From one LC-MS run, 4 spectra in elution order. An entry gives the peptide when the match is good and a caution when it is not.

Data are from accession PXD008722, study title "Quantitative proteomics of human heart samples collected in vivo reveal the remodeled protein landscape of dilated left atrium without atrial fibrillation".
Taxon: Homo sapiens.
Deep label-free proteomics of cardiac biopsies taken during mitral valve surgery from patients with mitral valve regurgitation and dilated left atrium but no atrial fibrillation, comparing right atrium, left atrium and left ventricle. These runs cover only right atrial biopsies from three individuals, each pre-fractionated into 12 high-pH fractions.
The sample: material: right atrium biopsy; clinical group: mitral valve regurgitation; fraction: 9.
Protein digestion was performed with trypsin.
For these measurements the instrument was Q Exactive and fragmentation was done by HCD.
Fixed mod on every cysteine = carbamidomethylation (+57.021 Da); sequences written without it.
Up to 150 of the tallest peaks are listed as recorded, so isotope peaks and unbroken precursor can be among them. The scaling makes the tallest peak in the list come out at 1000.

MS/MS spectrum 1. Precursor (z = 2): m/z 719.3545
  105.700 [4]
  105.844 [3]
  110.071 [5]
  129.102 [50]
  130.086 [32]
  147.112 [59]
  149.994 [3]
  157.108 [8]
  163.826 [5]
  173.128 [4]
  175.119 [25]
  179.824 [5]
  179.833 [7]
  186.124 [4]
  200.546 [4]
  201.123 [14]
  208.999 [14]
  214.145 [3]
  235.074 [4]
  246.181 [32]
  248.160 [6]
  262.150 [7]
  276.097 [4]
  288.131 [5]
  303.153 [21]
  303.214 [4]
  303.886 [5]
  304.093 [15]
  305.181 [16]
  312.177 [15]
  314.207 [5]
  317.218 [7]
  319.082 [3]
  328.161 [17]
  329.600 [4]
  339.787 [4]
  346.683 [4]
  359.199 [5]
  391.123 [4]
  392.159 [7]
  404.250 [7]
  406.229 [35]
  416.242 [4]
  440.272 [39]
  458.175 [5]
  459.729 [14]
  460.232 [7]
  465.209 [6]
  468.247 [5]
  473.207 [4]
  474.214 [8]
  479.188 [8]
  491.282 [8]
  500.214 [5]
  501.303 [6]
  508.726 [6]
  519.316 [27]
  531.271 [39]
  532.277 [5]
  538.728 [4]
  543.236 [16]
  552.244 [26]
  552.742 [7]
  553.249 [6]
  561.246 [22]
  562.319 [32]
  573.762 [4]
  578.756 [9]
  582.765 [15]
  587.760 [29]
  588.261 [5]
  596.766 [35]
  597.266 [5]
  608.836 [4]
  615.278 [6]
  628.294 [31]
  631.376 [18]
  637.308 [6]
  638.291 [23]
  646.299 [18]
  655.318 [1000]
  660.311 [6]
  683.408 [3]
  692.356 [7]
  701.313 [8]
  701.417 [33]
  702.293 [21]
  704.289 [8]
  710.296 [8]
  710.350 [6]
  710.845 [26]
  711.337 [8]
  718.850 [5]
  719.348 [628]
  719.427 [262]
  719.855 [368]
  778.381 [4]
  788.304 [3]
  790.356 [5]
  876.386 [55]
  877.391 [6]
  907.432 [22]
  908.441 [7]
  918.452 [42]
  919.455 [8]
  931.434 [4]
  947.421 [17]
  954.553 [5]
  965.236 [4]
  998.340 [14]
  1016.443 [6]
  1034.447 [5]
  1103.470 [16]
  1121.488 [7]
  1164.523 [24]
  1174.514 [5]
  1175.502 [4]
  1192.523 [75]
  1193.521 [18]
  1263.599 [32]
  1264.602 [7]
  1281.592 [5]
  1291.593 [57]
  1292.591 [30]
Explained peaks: none made
Top candidate: not identified

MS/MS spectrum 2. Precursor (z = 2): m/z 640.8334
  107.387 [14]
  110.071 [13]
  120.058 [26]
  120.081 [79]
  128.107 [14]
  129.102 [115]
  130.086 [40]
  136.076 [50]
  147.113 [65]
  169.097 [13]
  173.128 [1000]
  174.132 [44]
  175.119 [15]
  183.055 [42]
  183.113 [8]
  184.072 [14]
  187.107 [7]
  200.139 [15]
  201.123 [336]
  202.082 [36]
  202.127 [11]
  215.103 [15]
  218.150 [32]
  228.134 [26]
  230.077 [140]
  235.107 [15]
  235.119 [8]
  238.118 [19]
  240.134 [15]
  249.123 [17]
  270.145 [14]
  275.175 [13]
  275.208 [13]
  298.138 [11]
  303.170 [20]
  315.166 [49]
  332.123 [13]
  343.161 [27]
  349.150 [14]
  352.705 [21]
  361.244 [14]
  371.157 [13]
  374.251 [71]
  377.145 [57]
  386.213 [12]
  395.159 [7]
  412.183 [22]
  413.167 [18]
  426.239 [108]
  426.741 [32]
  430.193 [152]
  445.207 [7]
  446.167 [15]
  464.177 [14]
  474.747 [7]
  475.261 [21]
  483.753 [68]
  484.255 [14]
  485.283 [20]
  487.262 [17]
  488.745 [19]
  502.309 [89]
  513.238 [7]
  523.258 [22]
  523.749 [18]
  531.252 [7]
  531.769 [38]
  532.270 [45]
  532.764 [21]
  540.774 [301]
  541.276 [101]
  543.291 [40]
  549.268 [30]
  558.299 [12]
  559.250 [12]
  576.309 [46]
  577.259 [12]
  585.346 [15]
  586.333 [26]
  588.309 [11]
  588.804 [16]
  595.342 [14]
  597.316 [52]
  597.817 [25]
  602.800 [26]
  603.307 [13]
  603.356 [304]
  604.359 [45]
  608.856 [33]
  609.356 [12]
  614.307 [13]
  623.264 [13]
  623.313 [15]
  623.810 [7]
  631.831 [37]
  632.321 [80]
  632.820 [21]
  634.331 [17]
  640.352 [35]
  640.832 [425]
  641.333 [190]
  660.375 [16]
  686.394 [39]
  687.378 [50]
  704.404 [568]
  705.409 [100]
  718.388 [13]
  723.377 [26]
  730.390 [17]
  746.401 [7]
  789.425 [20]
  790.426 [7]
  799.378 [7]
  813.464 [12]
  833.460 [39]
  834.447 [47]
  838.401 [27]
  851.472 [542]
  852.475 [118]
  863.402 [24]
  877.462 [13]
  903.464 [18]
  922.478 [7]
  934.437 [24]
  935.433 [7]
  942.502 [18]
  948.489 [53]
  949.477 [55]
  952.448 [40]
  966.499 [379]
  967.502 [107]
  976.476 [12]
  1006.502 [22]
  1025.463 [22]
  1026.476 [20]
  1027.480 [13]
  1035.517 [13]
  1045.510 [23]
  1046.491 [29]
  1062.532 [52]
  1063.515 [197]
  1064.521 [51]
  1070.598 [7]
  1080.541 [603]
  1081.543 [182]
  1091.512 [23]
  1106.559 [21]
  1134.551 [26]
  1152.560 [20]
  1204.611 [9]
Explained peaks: 147.113 -> y1 +K; 218.150 -> y2 +A; 374.251 -> y3 +R; 502.309 -> y4 +Q; 603.356 -> y5 +T; 704.404 -> y6 +T; 352.705 -> y6^2; 851.472 -> y7 +F; 426.239 -> y7^2; 966.499 -> y8 +D; 483.753 -> y8^2; 1080.541 -> y9 +N; 540.774 -> y9^2; 597.316 -> y10^2 +L; 201.123 -> b2 +SL; 315.166 -> b3 +N; 430.193 -> b4 +D; 577.259 -> b5 +F; 1063.515 -> b9; 1134.551 -> b10 +A; 129.102 -> y1-H2O; 130.086 -> y1-NH3; 200.139 -> y2-H2O; 485.283 -> y4-NH3; 585.346 -> y5-H2O; 586.333 -> y5-NH3; 686.394 -> y6-H2O; 687.378 -> y6-NH3; 833.460 -> y7-H2O; 834.447 -> y7-NH3; 948.489 -> y8-H2O; 949.477 -> y8-NH3; 474.747 -> y8-H2O^2; 1062.532 -> y9-H2O; 531.769 -> y9-H2O^2; 588.309 -> y10-H2O^2; 588.804 -> y10-NH3^2; 183.113 -> b2-H2O; 298.138 -> b3-NH3; 412.183 -> b4-H2O; 413.167 -> b4-NH3; 559.250 -> b5-H2O; 1045.510 -> b9-H2O; 1046.491 -> b9-NH3; 523.258 -> b9-H2O^2; 523.749 -> b9-NH3^2; 173.128 -> a2; 549.268 -> a5; 1035.517 -> a9; 1106.559 -> a10; 631.831 -> parent-H2O^2; 632.321 -> parent-NH3^2; 640.832 -> parent^2; 202.082 -> int ND-CO; 228.134 -> int LN; 230.077 -> int ND; 249.123 -> int FT; 343.161 -> int LND; 377.145 -> int NDF; 386.213 -> int TQR; 487.262 -> int TTQR; 120.081 -> immonium F; 174.132 -> a2+i; 202.127 -> b2+i; 426.741 -> y7^2+i; 484.255 -> y8^2+i; 532.270 -> y9-H2O^2+i; 541.276 -> y9^2+i; 597.817 -> y10^2+i; 604.359 -> y5+i; 632.820 -> parent-NH3^2+i; 641.333 -> parent^2+i; 705.409 -> y6+i; 852.475 -> y7+i; 967.502 -> y8+i; 1064.521 -> b9+i; 1081.543 -> y9+i
Top candidate: SLNDFTTQRAK - confident

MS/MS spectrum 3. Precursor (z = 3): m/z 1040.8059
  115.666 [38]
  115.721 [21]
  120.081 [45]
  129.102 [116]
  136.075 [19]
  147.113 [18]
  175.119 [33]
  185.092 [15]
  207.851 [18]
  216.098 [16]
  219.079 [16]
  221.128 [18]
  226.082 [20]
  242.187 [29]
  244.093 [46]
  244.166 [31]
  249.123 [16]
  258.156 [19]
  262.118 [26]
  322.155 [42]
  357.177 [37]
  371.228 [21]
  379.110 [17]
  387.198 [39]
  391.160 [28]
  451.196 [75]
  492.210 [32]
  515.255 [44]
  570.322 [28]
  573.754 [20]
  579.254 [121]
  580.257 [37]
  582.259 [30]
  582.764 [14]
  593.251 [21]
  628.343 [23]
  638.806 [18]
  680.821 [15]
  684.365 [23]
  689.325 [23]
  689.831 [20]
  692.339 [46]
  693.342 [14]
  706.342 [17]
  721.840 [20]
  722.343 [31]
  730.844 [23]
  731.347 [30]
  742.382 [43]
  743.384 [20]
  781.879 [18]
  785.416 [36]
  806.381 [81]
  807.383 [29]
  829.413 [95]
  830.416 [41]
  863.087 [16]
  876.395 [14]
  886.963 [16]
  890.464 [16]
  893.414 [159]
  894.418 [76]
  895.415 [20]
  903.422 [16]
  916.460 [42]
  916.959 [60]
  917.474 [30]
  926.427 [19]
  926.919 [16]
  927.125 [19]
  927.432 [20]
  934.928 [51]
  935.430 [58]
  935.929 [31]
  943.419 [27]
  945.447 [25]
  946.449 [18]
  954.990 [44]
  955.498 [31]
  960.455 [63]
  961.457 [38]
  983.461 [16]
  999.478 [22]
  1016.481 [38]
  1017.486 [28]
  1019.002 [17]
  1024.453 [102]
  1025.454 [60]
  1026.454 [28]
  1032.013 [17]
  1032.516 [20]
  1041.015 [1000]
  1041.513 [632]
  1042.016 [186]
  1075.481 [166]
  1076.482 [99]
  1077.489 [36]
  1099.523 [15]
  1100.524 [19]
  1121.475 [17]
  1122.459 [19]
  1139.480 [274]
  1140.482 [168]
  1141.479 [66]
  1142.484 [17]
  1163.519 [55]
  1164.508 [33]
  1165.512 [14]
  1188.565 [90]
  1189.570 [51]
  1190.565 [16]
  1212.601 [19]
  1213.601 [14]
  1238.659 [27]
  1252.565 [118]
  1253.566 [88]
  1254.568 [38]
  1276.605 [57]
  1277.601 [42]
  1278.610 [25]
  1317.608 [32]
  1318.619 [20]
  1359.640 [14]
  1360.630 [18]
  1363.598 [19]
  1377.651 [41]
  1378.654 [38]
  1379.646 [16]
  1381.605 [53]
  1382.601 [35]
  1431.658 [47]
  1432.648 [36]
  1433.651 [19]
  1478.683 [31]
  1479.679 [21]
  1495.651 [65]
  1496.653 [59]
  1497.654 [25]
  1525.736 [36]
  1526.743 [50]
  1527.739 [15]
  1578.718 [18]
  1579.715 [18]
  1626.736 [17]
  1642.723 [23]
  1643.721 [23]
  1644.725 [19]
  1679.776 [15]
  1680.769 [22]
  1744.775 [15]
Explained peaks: 175.119 -> y1 +R; 322.155 -> y2 +M(ox); 451.196 -> y3 +E; 579.254 -> y4 +Q; 692.339 -> y5 +I; 806.381 -> y6 +N; 893.414 -> y7 +S; 1024.453 -> y8 +M; 1139.480 -> y9 +D; 1252.565 -> y10 +I; 1381.605 -> y11 +E; 1495.651 -> y12 +N; 1642.723 -> y13 +F; 242.187 -> b2 +LK; 371.228 -> b3 +E; 570.322 -> b5 +AQ; 684.365 -> b6 +N; 785.416 -> b7 +T; 945.447 -> b8 +C; 1016.481 -> b9 +A; 1163.519 -> b10 +M(ox); 582.259 -> b10^2; 1276.605 -> b11 +L; 638.806 -> b11^2; 1377.651 -> b12 +T; 689.325 -> b12^2; 1478.683 -> b13 +T; 934.928 -> b16^2 +FNE; 258.156 -> y2-CH4SO; 387.198 -> y3-CH4SO; 515.255 -> y4-CH4SO; 628.343 -> y5-CH4SO; 742.382 -> y6-CH4SO; 829.413 -> y7-CH4SO; 876.395 -> y7-NH3; 960.455 -> y8-CH4SO; 1075.481 -> y9-CH4SO; 1121.475 -> y9-H2O; 1122.459 -> y9-NH3; 1188.565 -> y10-CH4SO; 1317.608 -> y11-CH4SO; 1363.598 -> y11-H2O; 1431.658 -> y12-CH4SO; 1578.718 -> y13-CH4SO; 1679.776 -> y14-CH4SO; 927.432 -> b8-H2O; 1099.523 -> b10-CH4SO; 573.754 -> b10-NH3^2; 1212.601 -> b11-CH4SO; 1359.640 -> b12-H2O; 1360.630 -> b12-NH3; 680.821 -> b12-NH3^2; 730.844 -> b13-H2O^2; 731.347 -> b13-NH3^2; 216.098 -> int NT; 219.079 -> int AM(ox); 221.128 -> int TF-CO; 226.082 -> int NE-H2O; 244.093 -> int NE; 249.123 -> int TF; 262.118 -> int FN; 357.177 -> int NEI; 379.110 -> int CAM(ox); 391.160 -> int FNE; 492.210 -> int TFNE; 120.081 -> immonium F; 580.257 -> y4+i; 582.764 -> b10^2+i; 689.831 -> b12^2+i; 693.342 -> y5+i; 743.384 -> y6-CH4SO+i; 807.383 -> y6+i; 830.416 -> y7-CH4SO+i; 894.418 -> y7+i; 895.415 -> y7+2i; 935.430 -> b16^2+i; 935.929 -> b16^2+2i; 946.449 -> b8+i; 961.457 -> y8-CH4SO+i; 1017.486 -> b9+i; 1025.454 -> y8+i; 1026.454 -> y8+2i; 1076.482 -> y9-CH4SO+i; 1077.489 -> y9-CH4SO+2i; 1100.524 -> b10-CH4SO+i; 1140.482 -> y9+i; 1141.479 -> y9+2i; 1142.484 -> y9+3i; 1189.570 -> y10-CH4SO+i; 1190.565 -> y10-CH4SO+2i; 1213.601 -> b11-CH4SO+i; 1253.566 -> y10+i; 1254.568 -> y10+2i; 1277.601 -> b11+i; 1278.610 -> b11+2i; 1318.619 -> y11-CH4SO+i; 1378.654 -> b12+i; 1379.646 -> b12+2i; 1382.601 -> y11+i; 1479.679 -> b13+i; 1496.653 -> y12+i; 1497.654 -> y12+2i; 1579.715 -> y13-CH4SO+i; 1643.721 -> y13+i; 1644.725 -> y13+2i; 1680.769 -> y14-CH4SO+i
Top candidate: LKEAQNTCAM(ox)LTTFNEIDMSNIQEM(ox)R - confident

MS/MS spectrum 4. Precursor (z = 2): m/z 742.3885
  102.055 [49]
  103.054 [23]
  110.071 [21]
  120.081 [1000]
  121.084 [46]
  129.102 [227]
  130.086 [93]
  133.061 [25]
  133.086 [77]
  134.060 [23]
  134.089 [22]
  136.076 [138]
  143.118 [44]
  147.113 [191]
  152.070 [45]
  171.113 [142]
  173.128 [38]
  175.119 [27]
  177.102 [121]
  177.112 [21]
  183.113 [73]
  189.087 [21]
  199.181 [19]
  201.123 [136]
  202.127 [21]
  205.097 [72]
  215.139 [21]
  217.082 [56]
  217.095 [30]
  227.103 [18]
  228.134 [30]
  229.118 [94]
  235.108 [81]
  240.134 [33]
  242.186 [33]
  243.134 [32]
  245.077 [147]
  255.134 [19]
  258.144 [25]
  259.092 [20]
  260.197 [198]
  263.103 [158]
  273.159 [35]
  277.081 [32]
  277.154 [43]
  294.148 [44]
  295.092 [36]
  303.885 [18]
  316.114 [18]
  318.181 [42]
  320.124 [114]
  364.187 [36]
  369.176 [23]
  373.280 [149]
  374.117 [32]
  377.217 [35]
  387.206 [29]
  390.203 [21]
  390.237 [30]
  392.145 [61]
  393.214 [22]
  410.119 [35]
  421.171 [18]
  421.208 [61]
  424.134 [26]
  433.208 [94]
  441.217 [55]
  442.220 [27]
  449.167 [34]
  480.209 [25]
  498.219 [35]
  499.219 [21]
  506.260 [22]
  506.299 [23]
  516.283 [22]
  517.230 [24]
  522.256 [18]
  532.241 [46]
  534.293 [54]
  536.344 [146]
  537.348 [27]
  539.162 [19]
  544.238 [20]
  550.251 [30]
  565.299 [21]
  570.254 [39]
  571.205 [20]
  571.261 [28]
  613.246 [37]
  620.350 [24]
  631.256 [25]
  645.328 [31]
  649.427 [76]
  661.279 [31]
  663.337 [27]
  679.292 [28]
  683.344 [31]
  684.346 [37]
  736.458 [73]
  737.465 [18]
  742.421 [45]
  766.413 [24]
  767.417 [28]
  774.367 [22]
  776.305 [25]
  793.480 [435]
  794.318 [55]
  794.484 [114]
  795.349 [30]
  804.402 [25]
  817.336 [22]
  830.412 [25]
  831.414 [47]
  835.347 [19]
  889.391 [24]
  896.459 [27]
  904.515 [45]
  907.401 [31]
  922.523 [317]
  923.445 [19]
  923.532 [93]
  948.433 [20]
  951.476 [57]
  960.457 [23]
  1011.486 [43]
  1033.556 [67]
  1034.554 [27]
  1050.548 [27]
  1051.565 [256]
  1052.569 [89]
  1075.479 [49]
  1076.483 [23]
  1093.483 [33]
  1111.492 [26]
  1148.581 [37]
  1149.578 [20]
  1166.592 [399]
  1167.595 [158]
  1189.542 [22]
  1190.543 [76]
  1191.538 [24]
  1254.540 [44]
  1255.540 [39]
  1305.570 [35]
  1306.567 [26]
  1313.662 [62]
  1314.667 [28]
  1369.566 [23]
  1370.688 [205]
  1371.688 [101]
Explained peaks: 147.113 -> y1 +K; 260.197 -> y2 +L; 373.280 -> y3 +I; 536.344 -> y4 +Y; 649.427 -> y5 +L; 736.458 -> y6 +S; 793.480 -> y7 +G; 922.523 -> y8 +E; 1051.565 -> y9 +E; 1166.592 -> y10 +D; 1313.662 -> y11 +F; 1370.688 -> y12 +G; 171.113 -> b2 +LG; 318.181 -> b3 +F; 433.208 -> b4 +D; 835.347 -> b8; 948.433 -> b9 +L; 1111.492 -> b10 +Y; 129.102 -> y1-H2O; 130.086 -> y1-NH3; 242.186 -> y2-H2O; 904.515 -> y8-H2O; 1033.556 -> y9-H2O; 1148.581 -> y10-H2O; 544.238 -> b5-H2O; 817.336 -> b8-H2O; 1093.483 -> b10-H2O; 143.118 -> a2; 173.128 -> int SL-CO; 177.102 -> int GF-CO; 183.113 -> int SL-H2O; 201.123 -> int SL; 205.097 -> int GF; 217.082 -> int DE-CO; 235.108 -> int FD-CO; 240.134 -> int GSL-H2O; 245.077 -> int DE; 258.144 -> int GSL; 259.092 -> int EE; 263.103 -> int FD; 277.154 -> int LY; 316.114 -> int EEG; 320.124 -> int GFD; 364.187 -> int SLY; 374.117 -> int DEE; 390.237 -> int LYI; 392.145 -> int FDE; 421.208 -> int GSLY; 449.167 -> int GFDE; 102.055 -> immonium E; 120.081 -> immonium F; 136.076 -> immonium Y; 121.084 -> immonium F+i; 202.127 -> int SL+i; 537.348 -> y4+i; 737.465 -> y6+i; 794.484 -> y7+i; 923.532 -> y8+i; 1034.554 -> y9-H2O+i; 1052.569 -> y9+i; 1149.578 -> y10-H2O+i; 1167.595 -> y10+i; 1314.667 -> y11+i; 1371.688 -> y12+i
Top candidate: LGFDEEGSLYILK - confident